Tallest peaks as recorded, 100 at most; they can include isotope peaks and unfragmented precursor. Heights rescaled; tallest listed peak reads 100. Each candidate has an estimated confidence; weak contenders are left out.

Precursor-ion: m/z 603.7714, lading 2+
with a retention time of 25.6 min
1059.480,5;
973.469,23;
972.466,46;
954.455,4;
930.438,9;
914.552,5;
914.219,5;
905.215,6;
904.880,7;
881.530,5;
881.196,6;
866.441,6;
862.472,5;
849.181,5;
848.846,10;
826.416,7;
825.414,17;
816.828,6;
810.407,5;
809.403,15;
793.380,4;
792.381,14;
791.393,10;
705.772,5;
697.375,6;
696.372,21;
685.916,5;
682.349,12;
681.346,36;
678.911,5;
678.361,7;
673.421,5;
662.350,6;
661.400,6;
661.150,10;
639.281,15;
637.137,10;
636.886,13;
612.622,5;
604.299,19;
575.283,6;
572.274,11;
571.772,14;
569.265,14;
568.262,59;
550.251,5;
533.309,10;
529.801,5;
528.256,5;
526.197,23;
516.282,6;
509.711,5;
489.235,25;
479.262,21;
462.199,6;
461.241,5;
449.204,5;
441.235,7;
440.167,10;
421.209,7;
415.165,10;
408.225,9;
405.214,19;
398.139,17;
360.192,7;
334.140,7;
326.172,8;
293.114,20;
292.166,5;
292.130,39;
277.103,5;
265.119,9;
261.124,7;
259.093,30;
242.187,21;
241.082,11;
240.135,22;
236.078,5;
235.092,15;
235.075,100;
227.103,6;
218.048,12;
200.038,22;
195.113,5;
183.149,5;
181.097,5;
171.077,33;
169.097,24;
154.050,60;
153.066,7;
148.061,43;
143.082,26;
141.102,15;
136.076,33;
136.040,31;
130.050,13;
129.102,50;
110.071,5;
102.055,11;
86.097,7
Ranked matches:
1) SM(ox)YQIKYEE (99%)
Modified residues: oxidation on M2
Monoisotopic mass: 1205.5274 Da
Mass error: +0.7 ppm
Matched intensity: 48%
Cleavages seen: 7 of 8
Organism: Homo sapiens
Neutral mass: 1205.528 Da
Residues the ladder does not order: S1-M2
Peak assignments: immonium L/I (86.097); immonium E (102.055); y(1)-H2O (130.050); immonium Y (136.076); y(1) (148.061); b(2)-CH4SO (171.077); b(2) (235.075); b(2) isotope (236.078); y(2)-H2O (259.093); y(2) (277.103); b(3)-CH4SO (334.140); b(3) (398.139); YQI internal (405.214); KYE internal (421.209); y(3) (440.167); b(4)-CH4SO (462.199); b(4) (526.197); YQIK internal (533.309); y(4)-H2O (550.251); y(4) (568.262); y(4) isotope (569.265); prec-CH4SO^2+ (571.772); prec-CH4SO^2+ isotope (572.274); b(5)-CH4SO (575.283); b(5) (639.281); y(5) (681.346); y(5) isotope (682.349); y(6)-H2O (791.393); y(6)-NH3 (792.381); y(6)-NH3 isotope (793.380); y(6) (809.403); y(6) isotope (810.407); b(7)-CH4SO (866.441); b(7) (930.438); y(7)-H2O (954.455); y(7) (972.466); y(7) isotope (973.469); b(8) (1059.480)

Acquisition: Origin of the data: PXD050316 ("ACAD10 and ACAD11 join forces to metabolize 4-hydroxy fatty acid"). The biological source of the sample is Homo sapiens. The sample: material: cell lysate affinity pull-down; extract: anti-HA pull-down. Proteins were cut into peptides with Glu-C. The instrument was Orbitrap Fusion Lumos, and the fragmentation method was HCD.